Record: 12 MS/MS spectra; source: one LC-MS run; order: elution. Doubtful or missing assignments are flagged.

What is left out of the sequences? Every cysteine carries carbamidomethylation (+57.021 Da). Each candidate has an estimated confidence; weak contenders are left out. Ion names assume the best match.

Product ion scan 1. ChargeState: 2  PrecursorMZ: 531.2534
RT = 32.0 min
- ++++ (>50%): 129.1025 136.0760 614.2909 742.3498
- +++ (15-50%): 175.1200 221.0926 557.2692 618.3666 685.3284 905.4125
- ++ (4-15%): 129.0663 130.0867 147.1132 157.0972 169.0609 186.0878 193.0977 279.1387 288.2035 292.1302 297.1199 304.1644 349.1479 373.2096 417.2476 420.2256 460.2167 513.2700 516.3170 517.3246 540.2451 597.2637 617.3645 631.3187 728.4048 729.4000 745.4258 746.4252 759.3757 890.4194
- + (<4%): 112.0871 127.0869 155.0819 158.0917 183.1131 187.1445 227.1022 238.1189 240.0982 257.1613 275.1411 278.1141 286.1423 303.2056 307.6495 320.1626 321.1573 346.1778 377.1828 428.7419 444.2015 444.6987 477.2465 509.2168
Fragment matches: 175.12 (y1 +R), 460.22 (y4 +P[+15.9949]GD), 557.27 (y5 +P), 279.14 (y5(2+)), 614.29 (y6 +G), 307.65 (y6(2+)), 685.33 (y7 +A), 742.35 (y8 +G), 905.41 (y9 +Y), 157.10 (b2 +GV), 320.16 (b3 +Y), 377.18 (b4 +G), 158.09 (y1-NH3), 540.25 (y5-NH3), 597.26 (y6-NH3), 444.20 (y9-H2O(2+)), 444.70 (y9-NH3(2+)), 129.10 (a2), 127.09 (internal GP-CO), 129.07 (internal GA), 155.08 (internal GP), 186.09 (internal GAG), 193.10 (internal YG-CO), 221.09 (internal YG), 292.13 (internal YGA), 112.09 (imm(R-NH3)), 136.08 (imm(Y))
Best hit: GVYGAGPP[+15.9949]GDR, probability 0.70

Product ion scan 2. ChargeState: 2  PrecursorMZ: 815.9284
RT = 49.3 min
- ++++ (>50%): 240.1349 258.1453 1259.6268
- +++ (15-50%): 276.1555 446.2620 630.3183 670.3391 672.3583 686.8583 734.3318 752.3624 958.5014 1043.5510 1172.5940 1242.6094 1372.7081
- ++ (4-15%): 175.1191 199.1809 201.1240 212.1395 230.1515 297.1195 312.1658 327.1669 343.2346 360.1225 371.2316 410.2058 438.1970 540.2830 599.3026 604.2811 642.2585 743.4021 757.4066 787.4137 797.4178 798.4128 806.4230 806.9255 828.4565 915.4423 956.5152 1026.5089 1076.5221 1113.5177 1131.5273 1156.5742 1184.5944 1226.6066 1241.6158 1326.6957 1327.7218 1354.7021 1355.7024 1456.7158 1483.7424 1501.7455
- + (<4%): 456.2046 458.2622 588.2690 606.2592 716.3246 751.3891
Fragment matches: 276.16 (y2 +EK), 446.26 (y4 +GL), 672.36 (y6 +PE), 828.46 (y7 +R), 956.52 (y8 +Q), 1043.55 (y9 +S), 1172.59 (y10 +E), 1259.63 (y11 +S), 630.32 (y11(2+)), 1372.71 (y12 +I), 686.86 (y12(2+)), 743.40 (y13(2+) +I), 258.15 (b3 +GSI), 371.23 (b4 +I), 458.26 (b5 +S), 958.50 (b9), 1184.59 (b11 +PE), 1241.62 (b12 +G), 1354.70 (b13 +L), 1483.74 (b14 +E), 1242.61 (y11-NH3), 240.13 (b3-H2O), 230.15 (a3), 343.23 (a4), 806.42 (parent-H2O(2+)), 201.12 (internal SI), 806.93 (parent-H2O(2+)+i), 1355.70 (b13+i)
Best hit: GSIISESQRPEGLEK isolated at M+1, probability 0.99
Mods: none; Chemical formula: C68H116N20O26; Monoisotopic mass: 1628.8370 Da; Protein match: KETTIN (Bmkettin, Q8T103); Organism: Bombyx mori

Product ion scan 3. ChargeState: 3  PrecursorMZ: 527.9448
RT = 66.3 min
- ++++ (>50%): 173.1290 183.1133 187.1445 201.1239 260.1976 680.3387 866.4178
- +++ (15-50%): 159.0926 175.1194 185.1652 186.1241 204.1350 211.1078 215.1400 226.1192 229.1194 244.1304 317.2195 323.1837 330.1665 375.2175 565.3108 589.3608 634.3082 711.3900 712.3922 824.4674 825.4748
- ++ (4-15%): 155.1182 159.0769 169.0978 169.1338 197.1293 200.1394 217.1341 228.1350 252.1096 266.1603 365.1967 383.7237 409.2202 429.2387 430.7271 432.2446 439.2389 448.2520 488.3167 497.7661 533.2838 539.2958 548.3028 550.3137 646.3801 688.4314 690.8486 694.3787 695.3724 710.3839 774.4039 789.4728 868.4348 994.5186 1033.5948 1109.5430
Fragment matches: 175.12 (y1 +R), 409.22 (y3 +AY), 565.31 (y5 +GV), 680.34 (y6 +D), 866.42 (y7 +W), 994.52 (y8 +K), 1109.54 (y9 +D), 634.31 (y11(2+) +SA), 690.85 (y12(2+) +I), 201.12 (b2 +VT), 183.11 (b2-H2O), 173.13 (a2), 228.14 (internal GVA), 159.09 (imm(W))
Best hit: VTISADKWDGVAYR isolated at M+1, probability 0.99
Mods: none; Chemical formula: C71H109N19O22; Monoisotopic mass: 1579.7995 Da; Protein match: Fatty acid binding protein (BmFABP2, Q2F5R6); Organism: Bombyx mori

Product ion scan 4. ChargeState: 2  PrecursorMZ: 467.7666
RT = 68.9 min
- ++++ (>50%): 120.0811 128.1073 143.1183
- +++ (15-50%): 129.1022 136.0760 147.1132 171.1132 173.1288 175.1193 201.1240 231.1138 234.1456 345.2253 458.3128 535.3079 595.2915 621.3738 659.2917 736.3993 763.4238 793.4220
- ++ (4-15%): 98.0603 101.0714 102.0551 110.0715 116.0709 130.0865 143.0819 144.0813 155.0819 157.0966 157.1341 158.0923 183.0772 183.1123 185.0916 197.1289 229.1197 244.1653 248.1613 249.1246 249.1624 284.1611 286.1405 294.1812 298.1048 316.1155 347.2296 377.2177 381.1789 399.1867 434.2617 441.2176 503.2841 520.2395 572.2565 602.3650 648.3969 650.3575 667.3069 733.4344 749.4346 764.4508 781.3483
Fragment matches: 147.11 (y1 +K), 234.15 (y2 +S), 347.23 (y3 +I), 434.26 (y4 +S), 535.31 (y5 +T), 648.40 (y6 +L), 763.42 (y7 +D), 171.11 (b2 +GL), 286.14 (b3 +D), 129.10 (y1-H2O), 130.09 (y1-NH3), 143.12 (a2)
Best hit: GLDLTSISK isolated at M+1, probability 0.99
Mods: none; Chemical formula: C40H72N10O15; Monoisotopic mass: 932.5179 Da; Protein match: allantoinase (101743020, A0A8R2C5D9); Organism: Bombyx mori

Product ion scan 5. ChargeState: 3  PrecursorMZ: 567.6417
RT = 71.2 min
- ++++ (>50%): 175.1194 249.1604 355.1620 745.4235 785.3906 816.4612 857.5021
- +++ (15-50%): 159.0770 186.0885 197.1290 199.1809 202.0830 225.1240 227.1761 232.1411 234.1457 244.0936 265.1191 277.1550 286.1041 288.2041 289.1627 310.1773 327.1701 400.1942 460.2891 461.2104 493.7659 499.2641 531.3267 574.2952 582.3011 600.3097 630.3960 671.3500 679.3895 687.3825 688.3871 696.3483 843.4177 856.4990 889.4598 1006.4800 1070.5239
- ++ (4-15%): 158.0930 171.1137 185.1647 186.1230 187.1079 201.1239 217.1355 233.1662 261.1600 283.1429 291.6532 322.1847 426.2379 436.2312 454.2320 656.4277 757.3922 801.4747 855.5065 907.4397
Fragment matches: 175.12 (y1 +R), 460.29 (y4 +LAT), 531.33 (y5 +A), 630.40 (y6 +V), 745.42 (y7 +D), 816.46 (y8 +A), 400.19 (b4), 499.26 (b5 +V), 600.31 (b6 +T), 671.35 (b7 +A), 785.39 (b8 +N), 1070.52 (b11 +VAD), 158.09 (y1-NH3), 582.30 (b6-H2O), 291.65 (b6-H2O(2+)), 327.17 (b7-H2O(2+)), 757.39 (a8), 244.09 (internal AGD)
Best hit: RAGDVTANVADVALATR isolated at M+1, probability 0.99
Mods: none; Chemical formula: C70H122N24O25; Monoisotopic mass: 1698.9013 Da; Protein match: UDP-glucose 4-epimerase (101741353, A0A8R2M623); Organism: Bombyx mori

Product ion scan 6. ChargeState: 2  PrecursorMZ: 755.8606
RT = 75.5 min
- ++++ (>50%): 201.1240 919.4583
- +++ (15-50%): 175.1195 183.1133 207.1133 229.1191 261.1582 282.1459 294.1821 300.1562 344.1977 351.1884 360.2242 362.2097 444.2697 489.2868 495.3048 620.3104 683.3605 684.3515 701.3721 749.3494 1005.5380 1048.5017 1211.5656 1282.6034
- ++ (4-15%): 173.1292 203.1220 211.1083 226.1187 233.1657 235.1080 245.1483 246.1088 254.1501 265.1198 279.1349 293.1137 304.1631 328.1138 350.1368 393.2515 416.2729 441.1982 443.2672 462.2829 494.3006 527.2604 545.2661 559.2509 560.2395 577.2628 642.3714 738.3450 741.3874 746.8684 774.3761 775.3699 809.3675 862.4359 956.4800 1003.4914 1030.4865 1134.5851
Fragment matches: 261.16 (y2 +NK), 360.22 (y3 +V), 620.31 (y5 +ME), 749.35 (y6 +E), 862.44 (y7 +L), 919.46 (y8 +G), 1048.50 (y9 +E), 1211.57 (y10 +Y), 1282.60 (y11 +A), 229.12 (b2 +EV), 300.16 (b3 +A), 1030.49 (y9-H2O), 211.11 (b2-H2O), 282.15 (b3-H2O), 201.12 (a2), 350.14 (internal YEG)
Best hit: EVAYEGLEMEVNK, probability 0.75

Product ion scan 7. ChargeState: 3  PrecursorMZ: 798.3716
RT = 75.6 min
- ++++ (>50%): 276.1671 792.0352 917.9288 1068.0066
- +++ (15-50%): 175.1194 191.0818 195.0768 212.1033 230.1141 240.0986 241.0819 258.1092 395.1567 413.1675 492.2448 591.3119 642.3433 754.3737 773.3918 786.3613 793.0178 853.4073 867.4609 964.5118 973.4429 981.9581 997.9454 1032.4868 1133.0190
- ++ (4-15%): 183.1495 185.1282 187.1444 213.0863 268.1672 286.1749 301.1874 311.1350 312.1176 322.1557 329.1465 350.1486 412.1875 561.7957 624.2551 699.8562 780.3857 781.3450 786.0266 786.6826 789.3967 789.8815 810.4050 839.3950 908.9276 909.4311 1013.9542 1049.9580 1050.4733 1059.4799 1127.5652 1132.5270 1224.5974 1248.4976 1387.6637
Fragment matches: 175.12 (y1 +R), 276.17 (y2 +T), 492.24 (y4 +SE), 591.31 (y5 +V), 754.37 (y6 +Y), 867.46 (y7 +L), 964.51 (y8 +P), 642.34 (y10(2+) +RY), 699.86 (y11(2+) +D), 773.39 (y12(2+) +F), 853.41 (y13(2+) +C), 917.93 (y14(2+) +E), 981.96 (y15(2+) +Q), 1032.49 (y16(2+) +T), 1068.01 (y17(2+) +A), 1132.53 (y18(2+) +E), 258.11 (b2 +QE), 329.15 (b3 +A), 908.93 (y14-H2O(2+)), 973.44 (y15-NH3(2+)), 1059.48 (y17-NH3(2+)), 240.10 (b2-H2O), 241.08 (b2-NH3), 311.14 (b3-H2O), 312.12 (b3-NH3), 412.19 (b4-H2O), 413.17 (b4-NH3), 1248.50 (b10-NH3), 624.26 (b10-H2O(2+)), 1049.96 (b17-H2O(2+)), 230.11 (a2), 792.04 (parent-H2O(3+)), 909.43 (y14-H2O(2+)+i), 1133.02 (y18(2+)+i)
Best hit: QEATQECFDRYPLYVSETR isolated at M+1, probability 0.99
Mods: only the fixed ones; Chemical formula: C103H154N28O36S; Monoisotopic mass: 2391.0801 Da

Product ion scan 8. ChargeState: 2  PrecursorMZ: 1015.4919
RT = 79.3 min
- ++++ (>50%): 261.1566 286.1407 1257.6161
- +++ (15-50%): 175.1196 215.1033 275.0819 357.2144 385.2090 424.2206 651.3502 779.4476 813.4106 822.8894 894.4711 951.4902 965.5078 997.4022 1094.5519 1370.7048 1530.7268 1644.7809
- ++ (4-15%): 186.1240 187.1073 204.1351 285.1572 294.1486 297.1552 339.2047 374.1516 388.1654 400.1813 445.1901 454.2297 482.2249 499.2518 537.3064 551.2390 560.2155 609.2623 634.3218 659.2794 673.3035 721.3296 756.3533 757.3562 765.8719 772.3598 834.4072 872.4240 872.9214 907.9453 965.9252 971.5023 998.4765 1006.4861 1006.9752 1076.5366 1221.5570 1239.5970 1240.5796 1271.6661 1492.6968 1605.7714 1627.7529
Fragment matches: 204.14 (y2 +GK), 261.16 (y3 +G), 424.22 (y4 +Y), 537.31 (y5 +L), 651.35 (y6 +N), 779.45 (y7 +K), 894.47 (y8 +D), 965.51 (y9 +A), 1094.55 (y10 +E), 1257.62 (y11 +Y), 1370.70 (y12 +L), 1530.73 (y13 +C), 765.87 (y13(2+)), 1644.78 (y14 +N), 822.89 (y14(2+)), 872.42 (y15(2+) +V), 907.95 (y16(2+) +A), 215.10 (b2 +VD), 286.14 (b3 +A), 385.21 (b4 +V), 499.25 (b5 +N), 659.28 (b6 +C), 772.36 (b7 +L), 1492.70 (b13), 1605.77 (b14 +L), 186.12 (y2-H2O), 634.32 (y6-NH3), 1076.54 (y10-H2O), 1239.60 (y11-H2O), 1240.58 (y11-NH3), 757.36 (y13-NH3(2+)), 1627.75 (y14-NH3), 482.22 (b5-NH3), 187.11 (a2), 357.21 (a4), 1006.49 (parent-NH3(2+)), 275.08 (internal NC), 285.16 (internal AVN), 374.15 (internal VNC), 388.17 (internal NCL), 400.18 (internal DAVN), 445.19 (internal AVNC), 872.92 (y15(2+)+i)
Best hit: VDAVNCLYEADKNLYGGK isolated at M+1, probability 0.99
Mods: only the fixed ones; Chemical formula: C88H137N23O30S; Monoisotopic mass: 2027.9622 Da; Protein match: alpha-glucosidase (BmMal1, H9J0L9); Organism: Bombyx mori

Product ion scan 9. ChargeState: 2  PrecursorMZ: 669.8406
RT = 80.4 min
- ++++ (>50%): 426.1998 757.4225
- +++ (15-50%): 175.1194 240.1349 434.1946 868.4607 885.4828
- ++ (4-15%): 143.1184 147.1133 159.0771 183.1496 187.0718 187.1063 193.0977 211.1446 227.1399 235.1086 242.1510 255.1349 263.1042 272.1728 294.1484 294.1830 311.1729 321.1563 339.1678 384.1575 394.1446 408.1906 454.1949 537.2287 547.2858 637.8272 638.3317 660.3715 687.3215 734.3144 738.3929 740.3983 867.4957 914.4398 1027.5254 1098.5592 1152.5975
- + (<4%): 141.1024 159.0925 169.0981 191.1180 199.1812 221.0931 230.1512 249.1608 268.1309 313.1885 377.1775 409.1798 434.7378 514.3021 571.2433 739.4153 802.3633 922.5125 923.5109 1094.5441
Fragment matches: 175.12 (y1 +R), 377.18 (y3 +SD), 547.29 (y5 +IG), 660.37 (y6 +L), 757.42 (y7 +P), 885.48 (y8 +Q), 1152.60 (y11 +N[-17.0265]GI), 187.07 (b2 +DA), 454.19 (b5 +N[-17.0265]GI), 739.42 (y7-H2O), 740.40 (y7-NH3), 868.46 (y8-NH3), 159.08 (a2), 426.20 (a5), 183.15 (internal PL-CO), 211.14 (internal PL), 242.15 (internal IQ), 268.13 (internal N[-17.0265]GI), 339.17 (internal AN[-17.0265]GI)
Best hit: DAN[-17.0265]GIQPLIGSDR, probability 0.70

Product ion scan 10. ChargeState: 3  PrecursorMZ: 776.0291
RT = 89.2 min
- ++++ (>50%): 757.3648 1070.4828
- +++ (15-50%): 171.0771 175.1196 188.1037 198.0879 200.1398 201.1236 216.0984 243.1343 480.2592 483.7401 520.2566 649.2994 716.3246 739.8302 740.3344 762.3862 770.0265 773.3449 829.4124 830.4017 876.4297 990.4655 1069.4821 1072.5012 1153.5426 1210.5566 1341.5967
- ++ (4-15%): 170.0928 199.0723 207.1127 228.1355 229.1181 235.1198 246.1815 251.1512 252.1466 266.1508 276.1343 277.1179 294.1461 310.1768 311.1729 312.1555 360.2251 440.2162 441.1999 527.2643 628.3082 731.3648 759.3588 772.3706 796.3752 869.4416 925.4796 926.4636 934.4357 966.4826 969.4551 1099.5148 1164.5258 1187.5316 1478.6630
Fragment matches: 246.18 (y2 +VK), 360.23 (y3 +N), 520.26 (y4 +C), 649.30 (y5 +E), 762.39 (y6 +I), 876.43 (y7 +N), 990.47 (y8 +N), 1153.54 (y9 +Y), 1210.56 (y10 +G), 1341.60 (y11 +M), 1478.66 (y12 +H), 739.83 (y12(2+)), 796.38 (y13(2+) +L), 934.44 (y15(2+) +FE), 216.10 (b2 +QS), 198.09 (b2-H2O), 199.07 (b2-NH3), 311.17 (b3-H2O), 312.16 (b3-NH3), 440.22 (b4-H2O), 441.20 (b4-NH3), 716.32 (b6-H2O), 829.41 (b7-H2O), 830.40 (b7-NH3), 966.48 (b8-H2O), 483.74 (b8-H2O(2+)), 773.34 (b13-H2O(2+)), 188.10 (a2), 770.03 (parent-NH3(3+)), 200.14 (internal NI-CO), 201.12 (internal SL), 228.14 (internal NI), 243.13 (internal LE), 251.15 (internal LH), 277.12 (internal EF), 527.26 (internal FELH), 740.33 (y12(2+)+i)
Best hit: QSLEFELHMGYNNIECNVK isolated at M+1, probability 0.99
Mods: only the fixed ones; Chemical formula: C100H153N27O33S2; Monoisotopic mass: 2324.0566 Da; Protein match: Uncharacterized protein (A0A8R2AQ50); Organism: Bombyx mori

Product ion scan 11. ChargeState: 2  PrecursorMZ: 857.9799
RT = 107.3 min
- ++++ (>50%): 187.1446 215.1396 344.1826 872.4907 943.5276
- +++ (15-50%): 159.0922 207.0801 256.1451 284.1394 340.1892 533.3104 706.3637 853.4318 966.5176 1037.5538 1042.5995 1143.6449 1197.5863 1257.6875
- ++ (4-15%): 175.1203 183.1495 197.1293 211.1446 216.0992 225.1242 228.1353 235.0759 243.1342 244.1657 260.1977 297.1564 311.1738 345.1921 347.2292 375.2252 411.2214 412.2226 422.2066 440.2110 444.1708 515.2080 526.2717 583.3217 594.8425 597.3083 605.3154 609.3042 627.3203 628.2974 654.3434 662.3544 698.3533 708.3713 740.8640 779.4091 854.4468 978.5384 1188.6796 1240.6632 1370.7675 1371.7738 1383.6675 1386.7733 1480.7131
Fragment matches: 347.23 (y3 +TVK), 533.31 (y4 +W), 662.35 (y5 +E), 872.49 (y7 +PI), 943.53 (y8 +A), 1042.60 (y9 +V), 1143.64 (y10 +T), 1257.69 (y11 +N), 1370.77 (y12 +I), 215.14 (b2 +TL), 344.18 (b3 +E), 1240.66 (y11-NH3), 197.13 (b2-H2O), 654.34 (b6-H2O), 187.14 (a2), 183.15 (internal PI-CO), 211.14 (internal PI), 216.10 (internal NT), 225.12 (internal LE-H2O), 228.14 (internal IN), 243.13 (internal LE), 340.19 (internal PIE), 526.27 (internal PIEW), 627.32 (internal PIEWT), 159.09 (imm(W)), 1371.77 (y12+i)
Best hit: TLEINTVAPIEWTVK isolated at M+1, probability 0.99
Mods: none; Chemical formula: C79H128N18O24; Monoisotopic mass: 1712.9349 Da; Protein match: Alcohol dehydrogenase (101745613, A0A8R2AKQ0); Organism: Bombyx mori

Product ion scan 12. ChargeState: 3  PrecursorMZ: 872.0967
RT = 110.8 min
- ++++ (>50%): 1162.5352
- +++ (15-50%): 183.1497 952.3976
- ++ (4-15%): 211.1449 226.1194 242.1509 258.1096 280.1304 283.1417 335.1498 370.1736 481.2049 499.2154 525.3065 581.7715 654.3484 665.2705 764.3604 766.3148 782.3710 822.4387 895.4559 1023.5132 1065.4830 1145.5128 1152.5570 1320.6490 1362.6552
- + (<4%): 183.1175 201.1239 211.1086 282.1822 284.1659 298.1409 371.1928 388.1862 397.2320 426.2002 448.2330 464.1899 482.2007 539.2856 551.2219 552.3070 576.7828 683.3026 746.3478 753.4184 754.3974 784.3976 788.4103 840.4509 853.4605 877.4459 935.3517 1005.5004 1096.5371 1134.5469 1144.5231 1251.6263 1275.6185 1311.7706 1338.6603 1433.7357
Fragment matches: 335.15 (y2 +CR), 464.19 (y3 +E), 551.22 (y4 +S), 665.27 (y5 +N), 766.31 (y6 +T), 952.40 (y7 +W), 1065.48 (y8 +I), 1162.54 (y9 +P), 581.77 (y9(2+)), 1275.62 (y10 +I), 1362.66 (y11 +S), 499.22 (b5), 683.30 (b7 +PS), 782.37 (b8 +V), 895.46 (b9 +L), 1023.51 (b10 +Q), 1152.56 (b11 +E), 1251.63 (b12 +V), 1338.66 (b13 +S), 1144.52 (y9-H2O), 1145.51 (y9-NH3), 481.20 (b5-H2O), 764.36 (b8-H2O), 877.45 (b9-H2O), 1005.50 (b10-H2O), 1134.55 (b11-H2O), 1320.65 (b13-H2O), 1433.74 (b14-H2O), 183.15 (internal IP-CO), 201.12 (internal SI), 211.14 (internal IP), 226.12 (internal PQ), 242.15 (internal LQ), 258.11 (internal QE), 283.14 (internal GPQ), 370.17 (internal SGPQ), 371.19 (internal LQE), 525.31 (internal PSVLQ), 654.35 (internal PSVLQE)
Best hit: ESGPQPSVLQEVSIPIWTNSECR isolated at M+1, probability 0.99
Mods: only the fixed ones; Chemical formula: C112H177N31O39S; Monoisotopic mass: 2612.2541 Da; Protein match: Phenoloxidase-activating factor 2 (A0A8R2HRU0); Organism: Bombyx mori

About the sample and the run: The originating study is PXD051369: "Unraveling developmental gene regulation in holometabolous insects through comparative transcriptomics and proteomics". Biological source: Bombyx mori. Recorded for this sample: material: whole animal; time: pupa, day 3 post-pupation; stage: pupa. Digestion of the proteins employed trypsin. Instrument: Orbitrap Exploris 480 (fragmentation by HCD).